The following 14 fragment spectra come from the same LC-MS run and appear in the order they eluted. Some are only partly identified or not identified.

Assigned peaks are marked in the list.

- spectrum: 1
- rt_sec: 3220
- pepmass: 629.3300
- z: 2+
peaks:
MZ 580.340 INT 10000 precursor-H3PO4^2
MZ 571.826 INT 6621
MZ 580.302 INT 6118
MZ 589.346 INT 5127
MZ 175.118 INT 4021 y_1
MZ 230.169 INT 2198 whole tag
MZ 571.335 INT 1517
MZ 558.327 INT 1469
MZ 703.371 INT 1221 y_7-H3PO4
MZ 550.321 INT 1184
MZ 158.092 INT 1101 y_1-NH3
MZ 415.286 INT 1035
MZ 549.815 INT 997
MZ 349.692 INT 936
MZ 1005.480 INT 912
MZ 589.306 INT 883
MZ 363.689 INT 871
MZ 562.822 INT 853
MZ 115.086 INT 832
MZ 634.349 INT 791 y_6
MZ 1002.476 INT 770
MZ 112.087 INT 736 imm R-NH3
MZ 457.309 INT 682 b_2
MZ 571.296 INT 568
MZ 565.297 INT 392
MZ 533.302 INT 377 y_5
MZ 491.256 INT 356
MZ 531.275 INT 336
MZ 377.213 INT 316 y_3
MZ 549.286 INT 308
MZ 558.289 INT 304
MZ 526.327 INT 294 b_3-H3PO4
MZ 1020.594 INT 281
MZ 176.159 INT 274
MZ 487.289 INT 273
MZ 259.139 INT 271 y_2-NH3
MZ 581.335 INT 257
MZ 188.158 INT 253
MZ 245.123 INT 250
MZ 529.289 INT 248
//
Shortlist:
* (tmt)-ARS(ph)TGVTTR (high, 95%)

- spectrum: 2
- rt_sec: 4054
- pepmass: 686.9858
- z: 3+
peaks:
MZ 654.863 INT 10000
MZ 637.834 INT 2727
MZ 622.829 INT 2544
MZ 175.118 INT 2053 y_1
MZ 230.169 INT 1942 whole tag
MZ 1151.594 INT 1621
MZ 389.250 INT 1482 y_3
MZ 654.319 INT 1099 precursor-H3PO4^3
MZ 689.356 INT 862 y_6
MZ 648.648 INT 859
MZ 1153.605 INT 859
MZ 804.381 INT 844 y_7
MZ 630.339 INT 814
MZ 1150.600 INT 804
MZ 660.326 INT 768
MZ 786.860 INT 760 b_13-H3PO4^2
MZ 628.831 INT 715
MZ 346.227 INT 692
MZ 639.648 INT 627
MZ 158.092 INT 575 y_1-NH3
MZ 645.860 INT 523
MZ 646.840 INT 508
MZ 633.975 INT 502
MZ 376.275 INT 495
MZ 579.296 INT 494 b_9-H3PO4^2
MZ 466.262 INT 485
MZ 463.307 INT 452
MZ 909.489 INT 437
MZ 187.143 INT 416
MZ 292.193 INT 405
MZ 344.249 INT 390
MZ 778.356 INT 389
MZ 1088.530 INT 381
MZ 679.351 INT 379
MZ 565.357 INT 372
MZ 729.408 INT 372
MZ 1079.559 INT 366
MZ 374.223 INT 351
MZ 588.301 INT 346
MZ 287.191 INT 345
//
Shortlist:
* (tmt)-RGETSGRS(ph)DDNADTIR (very low, 35%)
* (tmt)-RGETS(ph)GRSDDNADTIR (very low, 30%)
* (tmt)-RGET(ph)SGRSDDNADTIR (very low, 20%)

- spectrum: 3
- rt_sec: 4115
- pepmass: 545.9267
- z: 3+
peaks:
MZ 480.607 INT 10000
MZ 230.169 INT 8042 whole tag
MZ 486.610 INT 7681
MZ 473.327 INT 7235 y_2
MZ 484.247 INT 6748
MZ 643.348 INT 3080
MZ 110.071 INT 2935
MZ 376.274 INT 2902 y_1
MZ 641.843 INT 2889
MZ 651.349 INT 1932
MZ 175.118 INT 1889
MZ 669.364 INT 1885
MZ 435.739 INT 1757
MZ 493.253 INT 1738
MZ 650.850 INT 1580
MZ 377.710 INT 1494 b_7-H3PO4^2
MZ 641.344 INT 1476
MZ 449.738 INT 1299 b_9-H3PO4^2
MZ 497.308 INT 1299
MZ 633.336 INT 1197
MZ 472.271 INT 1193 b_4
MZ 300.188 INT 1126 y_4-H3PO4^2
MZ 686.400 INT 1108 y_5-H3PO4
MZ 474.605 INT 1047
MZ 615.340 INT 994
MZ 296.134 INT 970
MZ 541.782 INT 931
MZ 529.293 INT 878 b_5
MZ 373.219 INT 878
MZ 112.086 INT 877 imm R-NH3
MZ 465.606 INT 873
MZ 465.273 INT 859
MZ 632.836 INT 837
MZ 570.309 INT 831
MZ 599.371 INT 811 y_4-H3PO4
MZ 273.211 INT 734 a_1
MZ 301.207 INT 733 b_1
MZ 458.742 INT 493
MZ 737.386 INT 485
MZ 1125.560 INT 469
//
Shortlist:
* (tmt)-AGGGGS(ph)RSGS(ph)PK(tmt) (high, 95%)

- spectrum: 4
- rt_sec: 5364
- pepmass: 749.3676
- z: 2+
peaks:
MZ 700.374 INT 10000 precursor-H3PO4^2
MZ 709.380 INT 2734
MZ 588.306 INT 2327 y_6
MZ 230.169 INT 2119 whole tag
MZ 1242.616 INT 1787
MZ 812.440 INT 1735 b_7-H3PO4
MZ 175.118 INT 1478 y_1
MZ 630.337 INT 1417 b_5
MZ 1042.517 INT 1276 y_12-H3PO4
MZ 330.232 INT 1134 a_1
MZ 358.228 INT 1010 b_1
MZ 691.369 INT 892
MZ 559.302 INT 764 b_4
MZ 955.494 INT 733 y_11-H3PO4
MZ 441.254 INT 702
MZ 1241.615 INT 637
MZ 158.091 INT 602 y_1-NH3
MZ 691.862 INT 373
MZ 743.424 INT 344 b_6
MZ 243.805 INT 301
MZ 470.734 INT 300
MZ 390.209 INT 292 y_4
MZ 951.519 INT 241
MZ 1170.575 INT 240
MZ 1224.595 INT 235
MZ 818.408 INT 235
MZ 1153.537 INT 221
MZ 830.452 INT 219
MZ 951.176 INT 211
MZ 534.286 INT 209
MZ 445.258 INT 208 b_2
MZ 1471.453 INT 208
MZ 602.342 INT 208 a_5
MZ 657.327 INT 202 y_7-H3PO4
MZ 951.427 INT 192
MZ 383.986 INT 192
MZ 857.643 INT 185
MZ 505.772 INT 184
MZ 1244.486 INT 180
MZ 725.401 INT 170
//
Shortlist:
* (tmt)-QSGGAIS(ph)PTGSAR (high, 95%)

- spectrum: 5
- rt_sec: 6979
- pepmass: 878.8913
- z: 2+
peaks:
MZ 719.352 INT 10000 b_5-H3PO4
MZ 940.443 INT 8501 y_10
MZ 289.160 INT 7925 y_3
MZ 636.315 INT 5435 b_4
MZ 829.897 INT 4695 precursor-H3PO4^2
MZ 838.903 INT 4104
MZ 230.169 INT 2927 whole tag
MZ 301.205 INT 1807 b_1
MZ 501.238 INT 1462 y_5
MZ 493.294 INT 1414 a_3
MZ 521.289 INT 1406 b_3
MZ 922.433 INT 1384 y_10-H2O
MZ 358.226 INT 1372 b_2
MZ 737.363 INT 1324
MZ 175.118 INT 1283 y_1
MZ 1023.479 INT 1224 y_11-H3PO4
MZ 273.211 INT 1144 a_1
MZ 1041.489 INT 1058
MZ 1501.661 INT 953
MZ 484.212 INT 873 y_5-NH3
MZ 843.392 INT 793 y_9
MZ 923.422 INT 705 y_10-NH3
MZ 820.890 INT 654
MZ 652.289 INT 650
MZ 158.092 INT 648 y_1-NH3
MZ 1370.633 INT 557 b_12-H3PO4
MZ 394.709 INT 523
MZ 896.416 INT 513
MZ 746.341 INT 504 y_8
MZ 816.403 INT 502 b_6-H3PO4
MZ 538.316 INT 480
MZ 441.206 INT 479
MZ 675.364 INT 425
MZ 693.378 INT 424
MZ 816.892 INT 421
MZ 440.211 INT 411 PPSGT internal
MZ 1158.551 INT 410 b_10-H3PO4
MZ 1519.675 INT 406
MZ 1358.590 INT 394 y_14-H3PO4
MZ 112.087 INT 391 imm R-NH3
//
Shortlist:
* (tmt)-AGYDT(ph)PPSGTPDGGR (very high, 98%)

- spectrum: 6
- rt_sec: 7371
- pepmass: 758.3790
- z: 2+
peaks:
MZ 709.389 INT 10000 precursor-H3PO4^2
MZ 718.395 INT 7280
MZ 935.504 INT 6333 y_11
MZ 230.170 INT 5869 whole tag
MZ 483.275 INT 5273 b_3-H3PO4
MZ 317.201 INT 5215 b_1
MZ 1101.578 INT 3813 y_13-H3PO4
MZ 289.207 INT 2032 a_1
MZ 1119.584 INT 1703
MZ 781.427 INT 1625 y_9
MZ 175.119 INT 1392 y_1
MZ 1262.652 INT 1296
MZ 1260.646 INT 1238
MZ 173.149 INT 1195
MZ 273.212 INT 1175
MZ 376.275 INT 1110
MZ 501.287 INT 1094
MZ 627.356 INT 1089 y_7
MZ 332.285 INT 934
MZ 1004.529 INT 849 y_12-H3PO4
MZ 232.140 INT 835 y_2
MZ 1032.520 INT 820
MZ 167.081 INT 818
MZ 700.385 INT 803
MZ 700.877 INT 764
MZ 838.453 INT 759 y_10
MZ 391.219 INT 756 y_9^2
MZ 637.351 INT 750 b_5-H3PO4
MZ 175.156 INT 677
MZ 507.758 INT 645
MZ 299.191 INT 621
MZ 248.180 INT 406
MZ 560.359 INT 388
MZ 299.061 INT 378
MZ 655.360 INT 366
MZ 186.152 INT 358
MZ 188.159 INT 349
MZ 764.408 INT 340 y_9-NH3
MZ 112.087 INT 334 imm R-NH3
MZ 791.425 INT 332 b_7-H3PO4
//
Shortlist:
* (tmt)-SPS(ph)PGPGPGGLAGR (very high, 98%)

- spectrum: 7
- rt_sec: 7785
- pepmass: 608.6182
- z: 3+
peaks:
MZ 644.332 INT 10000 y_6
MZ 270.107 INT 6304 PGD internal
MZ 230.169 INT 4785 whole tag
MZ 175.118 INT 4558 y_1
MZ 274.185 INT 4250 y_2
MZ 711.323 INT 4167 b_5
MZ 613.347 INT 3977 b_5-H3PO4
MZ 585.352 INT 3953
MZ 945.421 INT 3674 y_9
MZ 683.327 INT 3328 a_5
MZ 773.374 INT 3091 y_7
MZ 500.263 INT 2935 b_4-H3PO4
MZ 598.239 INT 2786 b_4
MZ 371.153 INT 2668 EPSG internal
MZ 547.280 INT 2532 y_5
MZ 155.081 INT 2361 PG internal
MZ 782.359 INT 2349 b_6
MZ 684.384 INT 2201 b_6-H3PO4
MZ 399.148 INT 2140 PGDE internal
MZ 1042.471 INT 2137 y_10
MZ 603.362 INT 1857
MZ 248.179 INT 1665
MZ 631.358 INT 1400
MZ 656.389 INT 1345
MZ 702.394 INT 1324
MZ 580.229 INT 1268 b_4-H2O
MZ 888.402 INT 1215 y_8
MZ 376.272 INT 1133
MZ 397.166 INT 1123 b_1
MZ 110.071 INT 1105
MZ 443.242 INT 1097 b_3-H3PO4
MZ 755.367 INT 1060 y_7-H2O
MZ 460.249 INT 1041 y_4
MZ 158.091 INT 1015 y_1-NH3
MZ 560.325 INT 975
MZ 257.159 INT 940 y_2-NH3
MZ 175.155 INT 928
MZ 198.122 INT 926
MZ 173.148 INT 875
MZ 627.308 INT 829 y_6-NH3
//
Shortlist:
* (tmt)-S(ph)GSGLAPGDEPSGEVR (high, 85%)
* (tmt)-SGS(ph)GLAPGDEPSGEVR (very low, 10%)

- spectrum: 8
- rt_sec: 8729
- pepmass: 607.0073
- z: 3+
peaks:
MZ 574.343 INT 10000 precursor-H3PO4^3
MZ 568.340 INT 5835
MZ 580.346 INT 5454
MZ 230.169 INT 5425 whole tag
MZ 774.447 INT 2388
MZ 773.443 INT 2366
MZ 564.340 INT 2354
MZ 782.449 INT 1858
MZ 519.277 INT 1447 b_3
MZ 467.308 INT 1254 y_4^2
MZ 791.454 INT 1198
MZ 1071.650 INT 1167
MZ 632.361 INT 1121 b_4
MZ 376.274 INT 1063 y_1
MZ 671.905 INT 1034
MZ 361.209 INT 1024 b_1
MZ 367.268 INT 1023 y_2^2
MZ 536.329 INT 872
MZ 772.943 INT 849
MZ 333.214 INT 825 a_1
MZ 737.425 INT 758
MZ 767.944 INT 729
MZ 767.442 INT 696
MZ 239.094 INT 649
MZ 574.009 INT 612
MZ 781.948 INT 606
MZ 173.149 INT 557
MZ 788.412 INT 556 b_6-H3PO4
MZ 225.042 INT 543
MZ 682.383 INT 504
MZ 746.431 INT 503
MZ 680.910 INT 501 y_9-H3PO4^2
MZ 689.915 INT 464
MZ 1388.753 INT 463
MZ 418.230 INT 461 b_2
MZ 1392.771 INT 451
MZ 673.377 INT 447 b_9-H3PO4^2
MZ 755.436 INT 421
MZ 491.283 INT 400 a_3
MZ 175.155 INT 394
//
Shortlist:
* (tmt)-MGTLSS(ph)AEK(tmt)K(tmt) (low, 60%)
* (tmt)-MGTLS(ph)SAEK(tmt)K(tmt) (very low, 35%)

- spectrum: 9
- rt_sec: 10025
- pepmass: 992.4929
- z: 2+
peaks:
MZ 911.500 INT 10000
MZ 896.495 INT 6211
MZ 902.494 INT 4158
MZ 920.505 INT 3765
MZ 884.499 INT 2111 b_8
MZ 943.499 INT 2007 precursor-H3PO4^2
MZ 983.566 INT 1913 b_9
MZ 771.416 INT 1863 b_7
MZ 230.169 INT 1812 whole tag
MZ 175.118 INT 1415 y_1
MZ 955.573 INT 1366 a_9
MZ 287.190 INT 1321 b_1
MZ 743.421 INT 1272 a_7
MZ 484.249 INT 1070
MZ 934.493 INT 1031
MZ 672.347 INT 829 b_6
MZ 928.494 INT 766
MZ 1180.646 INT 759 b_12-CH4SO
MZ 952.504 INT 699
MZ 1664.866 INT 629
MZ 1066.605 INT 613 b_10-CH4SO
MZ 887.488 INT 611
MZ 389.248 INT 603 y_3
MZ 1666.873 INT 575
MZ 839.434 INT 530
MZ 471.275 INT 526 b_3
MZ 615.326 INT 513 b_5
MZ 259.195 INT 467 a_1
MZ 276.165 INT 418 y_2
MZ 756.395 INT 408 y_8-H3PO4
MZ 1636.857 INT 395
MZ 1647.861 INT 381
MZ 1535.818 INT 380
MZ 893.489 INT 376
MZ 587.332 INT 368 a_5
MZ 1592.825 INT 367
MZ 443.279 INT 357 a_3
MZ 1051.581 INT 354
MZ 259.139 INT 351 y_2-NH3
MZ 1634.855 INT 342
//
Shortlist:
* (tmt)-GPSGSGVLVM(ox)GGPSS(ph)LTR (low, 50%)
* (tmt)-GPSGSGVLVM(ox)GGPS(ph)SLTR (low, 45%)

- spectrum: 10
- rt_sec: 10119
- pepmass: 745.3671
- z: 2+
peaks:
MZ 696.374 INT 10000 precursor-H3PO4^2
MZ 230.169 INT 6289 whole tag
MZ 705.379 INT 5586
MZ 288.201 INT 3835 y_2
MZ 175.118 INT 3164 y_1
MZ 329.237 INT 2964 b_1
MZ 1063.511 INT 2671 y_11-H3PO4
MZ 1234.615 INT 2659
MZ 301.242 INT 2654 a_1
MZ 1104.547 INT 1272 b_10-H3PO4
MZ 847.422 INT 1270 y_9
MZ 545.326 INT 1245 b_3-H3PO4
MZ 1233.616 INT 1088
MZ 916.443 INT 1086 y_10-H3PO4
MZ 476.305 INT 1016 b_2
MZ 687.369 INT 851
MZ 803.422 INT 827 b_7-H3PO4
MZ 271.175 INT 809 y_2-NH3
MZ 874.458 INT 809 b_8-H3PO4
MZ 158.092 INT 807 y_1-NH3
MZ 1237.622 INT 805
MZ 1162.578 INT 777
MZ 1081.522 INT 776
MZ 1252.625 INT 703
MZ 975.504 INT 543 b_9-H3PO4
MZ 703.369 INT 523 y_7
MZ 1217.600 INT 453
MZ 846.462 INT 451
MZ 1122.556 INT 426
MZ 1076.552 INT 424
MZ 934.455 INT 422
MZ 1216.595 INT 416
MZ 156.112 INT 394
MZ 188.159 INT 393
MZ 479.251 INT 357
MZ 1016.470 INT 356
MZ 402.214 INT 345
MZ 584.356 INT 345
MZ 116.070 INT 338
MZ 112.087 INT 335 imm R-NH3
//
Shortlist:
* (tmt)-VFS(ph)GSGGATELR (very high, 99%)

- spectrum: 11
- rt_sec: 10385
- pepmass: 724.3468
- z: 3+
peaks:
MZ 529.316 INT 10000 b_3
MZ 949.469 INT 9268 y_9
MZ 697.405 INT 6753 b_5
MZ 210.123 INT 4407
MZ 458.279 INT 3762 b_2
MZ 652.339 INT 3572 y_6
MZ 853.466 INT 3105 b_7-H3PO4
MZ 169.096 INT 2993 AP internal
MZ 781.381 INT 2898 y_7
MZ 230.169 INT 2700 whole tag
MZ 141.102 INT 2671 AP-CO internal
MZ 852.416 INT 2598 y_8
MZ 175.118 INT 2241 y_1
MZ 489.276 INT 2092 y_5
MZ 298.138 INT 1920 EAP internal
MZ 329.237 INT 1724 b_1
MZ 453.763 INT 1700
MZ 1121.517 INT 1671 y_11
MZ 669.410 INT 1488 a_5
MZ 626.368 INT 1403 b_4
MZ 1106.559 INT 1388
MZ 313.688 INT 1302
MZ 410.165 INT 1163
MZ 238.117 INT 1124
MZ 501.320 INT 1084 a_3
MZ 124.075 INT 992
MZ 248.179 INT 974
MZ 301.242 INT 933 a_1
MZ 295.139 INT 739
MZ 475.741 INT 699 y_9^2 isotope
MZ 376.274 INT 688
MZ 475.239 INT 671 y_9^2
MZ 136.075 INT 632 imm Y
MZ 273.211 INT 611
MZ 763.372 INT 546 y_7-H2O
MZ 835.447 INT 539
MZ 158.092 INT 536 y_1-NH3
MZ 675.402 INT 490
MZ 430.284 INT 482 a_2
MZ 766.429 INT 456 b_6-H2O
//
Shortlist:
* (tmt)-VEAPASS(ph)VGDPAEYGTGVR (low, 60%)
* (tmt)-VEAPAS(ph)SVGDPAEYGTGVR (low, 40%)

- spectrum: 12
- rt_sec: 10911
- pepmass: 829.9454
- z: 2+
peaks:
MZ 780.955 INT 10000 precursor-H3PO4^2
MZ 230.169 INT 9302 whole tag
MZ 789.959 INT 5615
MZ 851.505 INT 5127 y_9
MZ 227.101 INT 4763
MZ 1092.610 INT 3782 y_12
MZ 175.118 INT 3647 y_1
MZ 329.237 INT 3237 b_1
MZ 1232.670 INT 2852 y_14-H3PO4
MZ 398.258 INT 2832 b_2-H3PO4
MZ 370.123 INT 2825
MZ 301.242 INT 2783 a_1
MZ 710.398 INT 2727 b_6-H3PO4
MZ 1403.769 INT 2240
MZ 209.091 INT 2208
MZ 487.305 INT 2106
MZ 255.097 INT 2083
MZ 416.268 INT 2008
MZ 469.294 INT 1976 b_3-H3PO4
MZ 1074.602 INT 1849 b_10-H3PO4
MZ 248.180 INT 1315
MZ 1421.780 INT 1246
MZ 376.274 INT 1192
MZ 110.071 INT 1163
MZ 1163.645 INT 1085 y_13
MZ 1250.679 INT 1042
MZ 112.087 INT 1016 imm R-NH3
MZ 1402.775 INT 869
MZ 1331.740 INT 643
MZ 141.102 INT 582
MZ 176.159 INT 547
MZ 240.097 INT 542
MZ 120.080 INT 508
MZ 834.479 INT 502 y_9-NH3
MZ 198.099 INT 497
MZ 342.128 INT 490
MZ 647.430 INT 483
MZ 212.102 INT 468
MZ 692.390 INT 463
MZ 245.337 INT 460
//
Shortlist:
* (tmt)-VS(ph)APGSPPLGAGLAR (very high, 99%)

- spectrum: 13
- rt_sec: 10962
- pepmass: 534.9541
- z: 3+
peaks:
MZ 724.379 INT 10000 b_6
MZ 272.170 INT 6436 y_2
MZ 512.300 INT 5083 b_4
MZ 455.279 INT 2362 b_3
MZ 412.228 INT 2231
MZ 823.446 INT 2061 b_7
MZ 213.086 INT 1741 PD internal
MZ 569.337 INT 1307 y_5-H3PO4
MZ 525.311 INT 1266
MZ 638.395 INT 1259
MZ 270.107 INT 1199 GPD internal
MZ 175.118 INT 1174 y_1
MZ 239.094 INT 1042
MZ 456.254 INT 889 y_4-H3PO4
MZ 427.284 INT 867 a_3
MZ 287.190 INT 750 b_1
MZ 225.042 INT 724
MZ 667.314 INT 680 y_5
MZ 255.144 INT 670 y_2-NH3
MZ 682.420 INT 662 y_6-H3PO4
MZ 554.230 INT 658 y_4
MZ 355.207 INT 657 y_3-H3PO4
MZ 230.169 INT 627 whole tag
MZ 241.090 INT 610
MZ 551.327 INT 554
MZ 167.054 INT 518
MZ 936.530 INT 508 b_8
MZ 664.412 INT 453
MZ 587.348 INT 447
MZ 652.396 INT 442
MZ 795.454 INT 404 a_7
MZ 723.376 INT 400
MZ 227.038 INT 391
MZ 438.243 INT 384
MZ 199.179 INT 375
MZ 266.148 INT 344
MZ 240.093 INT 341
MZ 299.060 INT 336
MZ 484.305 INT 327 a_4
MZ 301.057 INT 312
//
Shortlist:
* (tmt)-GPAGPDVLLTT(ph)PR (very high, 98%)

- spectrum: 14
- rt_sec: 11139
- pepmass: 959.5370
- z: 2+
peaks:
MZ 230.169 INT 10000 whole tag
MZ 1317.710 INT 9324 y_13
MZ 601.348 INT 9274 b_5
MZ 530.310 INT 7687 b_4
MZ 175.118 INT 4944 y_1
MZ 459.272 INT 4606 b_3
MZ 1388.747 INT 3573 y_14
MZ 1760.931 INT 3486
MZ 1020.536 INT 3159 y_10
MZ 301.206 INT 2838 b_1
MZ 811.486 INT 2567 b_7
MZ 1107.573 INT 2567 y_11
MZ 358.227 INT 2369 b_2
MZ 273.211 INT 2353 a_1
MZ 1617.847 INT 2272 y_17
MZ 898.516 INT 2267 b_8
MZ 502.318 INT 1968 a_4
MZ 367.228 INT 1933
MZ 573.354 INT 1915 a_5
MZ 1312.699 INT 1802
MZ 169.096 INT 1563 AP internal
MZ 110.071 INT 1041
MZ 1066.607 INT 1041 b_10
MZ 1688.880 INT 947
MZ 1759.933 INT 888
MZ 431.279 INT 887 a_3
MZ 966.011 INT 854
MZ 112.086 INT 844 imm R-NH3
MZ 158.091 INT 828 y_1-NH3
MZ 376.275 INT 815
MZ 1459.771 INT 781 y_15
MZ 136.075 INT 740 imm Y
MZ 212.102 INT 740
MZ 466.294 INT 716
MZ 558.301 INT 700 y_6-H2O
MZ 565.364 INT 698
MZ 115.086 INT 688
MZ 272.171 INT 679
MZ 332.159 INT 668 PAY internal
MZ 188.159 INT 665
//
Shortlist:
* (tmt)-AGTAAPISPAYLTSAAAR (very high, 99%)

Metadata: Organism(s): Chlamydomonas reinhardtii. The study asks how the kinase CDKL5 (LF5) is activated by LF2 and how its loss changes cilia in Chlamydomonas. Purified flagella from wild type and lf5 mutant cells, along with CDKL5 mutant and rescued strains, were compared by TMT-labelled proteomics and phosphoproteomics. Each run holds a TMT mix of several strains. Recorded for this sample: method: TMT 6-plex, Q Exactive Plus. The peptides come from proteins digested with trypsin. MS/MS fragmentation: HCD.